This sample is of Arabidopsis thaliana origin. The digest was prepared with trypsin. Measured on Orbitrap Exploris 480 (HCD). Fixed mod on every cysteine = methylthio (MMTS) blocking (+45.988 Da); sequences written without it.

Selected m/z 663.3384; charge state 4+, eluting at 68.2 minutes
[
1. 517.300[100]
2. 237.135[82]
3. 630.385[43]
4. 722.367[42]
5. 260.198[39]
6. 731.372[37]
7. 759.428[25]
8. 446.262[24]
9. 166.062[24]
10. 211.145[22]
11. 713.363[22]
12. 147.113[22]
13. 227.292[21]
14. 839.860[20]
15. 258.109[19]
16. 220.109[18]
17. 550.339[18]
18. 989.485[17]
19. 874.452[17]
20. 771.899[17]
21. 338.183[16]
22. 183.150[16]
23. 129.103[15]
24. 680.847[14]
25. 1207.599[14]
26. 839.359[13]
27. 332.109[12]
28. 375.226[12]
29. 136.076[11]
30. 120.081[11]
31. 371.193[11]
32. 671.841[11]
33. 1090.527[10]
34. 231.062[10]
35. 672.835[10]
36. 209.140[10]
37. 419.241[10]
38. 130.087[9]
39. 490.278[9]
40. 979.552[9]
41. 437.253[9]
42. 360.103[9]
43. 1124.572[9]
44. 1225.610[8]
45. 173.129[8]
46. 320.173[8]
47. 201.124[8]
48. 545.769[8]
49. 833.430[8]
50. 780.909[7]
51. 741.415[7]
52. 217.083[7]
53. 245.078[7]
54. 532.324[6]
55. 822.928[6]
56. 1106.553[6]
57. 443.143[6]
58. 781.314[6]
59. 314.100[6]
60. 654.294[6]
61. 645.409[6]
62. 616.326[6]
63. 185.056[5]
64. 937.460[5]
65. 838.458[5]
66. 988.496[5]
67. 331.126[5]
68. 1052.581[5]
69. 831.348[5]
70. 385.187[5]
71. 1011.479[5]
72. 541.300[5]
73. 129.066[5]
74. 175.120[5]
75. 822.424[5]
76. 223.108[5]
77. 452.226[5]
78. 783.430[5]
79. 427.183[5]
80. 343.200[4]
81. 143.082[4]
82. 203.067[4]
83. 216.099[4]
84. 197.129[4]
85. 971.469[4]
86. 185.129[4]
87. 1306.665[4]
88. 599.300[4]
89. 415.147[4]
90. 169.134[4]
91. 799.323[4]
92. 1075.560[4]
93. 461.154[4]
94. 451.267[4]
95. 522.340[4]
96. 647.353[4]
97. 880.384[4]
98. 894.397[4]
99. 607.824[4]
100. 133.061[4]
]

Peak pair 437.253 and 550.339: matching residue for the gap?
The distance between the peaks is 113.086, which fits the residue mass of leucine or isoleucine (L/I), 113.084.

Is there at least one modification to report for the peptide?
Yes, the peptide is modified: deamidation on N16.

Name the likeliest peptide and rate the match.
VHTVLISTQHDETVTN(deam)DEIAADLK (95%)

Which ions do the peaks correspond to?
147.113 -> y1; 260.198 -> y2; 375.226 -> y3; 446.262 -> y4; 517.300 -> y5; 630.385 -> y6; 759.428 -> y7; 874.452 -> y8; 989.485 -> y9; 1090.527 -> y10; 545.769 -> y10^2; 1207.599 -> y22^2; 237.135 -> b2; 338.183 -> b3; 437.253 -> b4; 550.339 -> b5; 979.552 -> b9; 490.278 -> b9^2; 616.326 -> b11^2; 680.847 -> b12^2; 731.372 -> b13^2; 780.909 -> b14^2; 129.103 -> y1-H2O; 130.087 -> y1-NH3; 741.415 -> y7-H2O; 971.469 -> y9-H2O; 320.173 -> b3-H2O; 419.241 -> b4-H2O; 532.324 -> b5-H2O; 645.409 -> b6-H2O; 671.841 -> b12-H2O^2; 722.367 -> b13-H2O^2; 771.899 -> b14-H2O^2; 822.424 -> b15-H2O^2; 937.460 -> b17-H2O^2; 209.140 -> a2; 522.340 -> a5; 143.082 -> internal AA; 173.129 -> internal TV-CO; 185.129 -> internal IA; 201.124 -> internal TV; 203.067 -> internal N(deam)D-CO; 217.083 -> internal TN(deam); 231.062 -> internal N(deam)D; 245.078 -> internal DE; 258.109 -> internal AAD; 314.100 -> internal TN(deam)D-H2O; 332.109 -> internal TN(deam)D; 360.103 -> internal N(deam)DE; 371.193 -> internal IAAD; 451.267 -> internal HTVL; 461.154 -> internal TN(deam)DE; 822.928 -> b15-H2O^2 M+1

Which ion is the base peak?
The ion y5 gives the peak at m/z 517.300; it corresponds to the last 5 residues (AADLK), charge 1+.

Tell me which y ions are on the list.
y1, y2, y3, y4, y5, y6, y7, y8, y9, y10 and y22.